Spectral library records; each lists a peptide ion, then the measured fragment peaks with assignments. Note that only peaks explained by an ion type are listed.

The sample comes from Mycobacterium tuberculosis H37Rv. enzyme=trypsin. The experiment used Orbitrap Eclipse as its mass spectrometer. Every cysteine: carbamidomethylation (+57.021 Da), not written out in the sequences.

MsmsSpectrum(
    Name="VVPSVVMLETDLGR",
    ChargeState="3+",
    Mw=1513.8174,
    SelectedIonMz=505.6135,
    mzs=np.array([143.118, 167.082, 171.113, 171.149, 175.119, 185.092, 199.144, 232.140, 266.151, 284.161, 345.225, 355.236, 383.230, 460.254, 514.270, 561.301, 581.360, 672.333, 690.343, 803.428, 916.465, 934.466, 1033.540, 1132.623, 1219.634]),
    intensities=np.array([209, 211, 179, 972, 353, 253, 304, 266, 571, 555, 800, 170, 682, 519, 445, 827, 134, 246, 999, 567, 140, 564, 443, 131, 203]),
    ion=["int. LG-CO", "int. PS-H2O", "int. LG", "a2", "y1", "int. PS", "b2", "y2", "int. VPS-H2O", "int. VPS", "y3", "a4", "b4", "y4", "int. PSVVM", "y5", "b6", "y6-H2O", "y6", "y7", "y8-H2O", "y8", "y9", "y10", "y11"]
)
Assignment confidence: 99%

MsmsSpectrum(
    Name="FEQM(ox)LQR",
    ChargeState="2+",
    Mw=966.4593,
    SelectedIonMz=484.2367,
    mzs=np.array([120.081, 175.119, 249.123, 277.117, 416.264, 499.302, 627.360, 691.358, 756.400]),
    intensities=np.array([999, 634, 453, 145, 159, 183, 537, 496, 176]),
    ion=["imm. F", "y1", "a2", "b2", "y3", "y4-CH4SO", "y5-CH4SO", "y5", "y6-CH4SO"]
)
Assignment confidence: 85%

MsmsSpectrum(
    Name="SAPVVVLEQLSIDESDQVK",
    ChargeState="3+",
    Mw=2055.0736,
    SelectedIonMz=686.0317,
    mzs=np.array([131.082, 147.113, 159.077, 169.134, 173.129, 197.129, 201.124, 240.098, 245.078, 246.183, 256.129, 258.110, 296.198, 327.204, 337.188, 355.200, 371.194, 395.267, 436.256, 454.268, 460.168, 489.267, 508.352, 535.325, 553.331, 576.301, 622.314, 637.393, 648.414, 705.344, 820.369, 933.452, 1002.470, 1020.484, 1133.568]),
    intensities=np.array([132, 68, 64, 153, 158, 194, 93, 59, 67, 53, 80, 75, 222, 55, 58, 111, 97, 224, 128, 125, 55, 72, 200, 125, 122, 194, 64, 186, 73, 275, 999, 428, 67, 829, 212]),
    ion=["a2", "y1", "b2", "int. PV-CO", "int. LS-CO", "int. PV", "int. LS", "int. EQ-H2O", "int. DE", "y2", "b3", "int. EQ", "int. PVV", "a4", "b4-H2O", "b4", "int. LEQ", "int. PVVV", "b5-H2O", "b5", "int. ESDQ", "y4", "int. PVVVL", "b6-H2O", "b6", "y5", "y11-H2O^2", "int. PVVVLE", "b7-H2O", "y6", "y7", "y8", "y9-H2O", "y9", "y10"]
)
Assignment confidence: 99%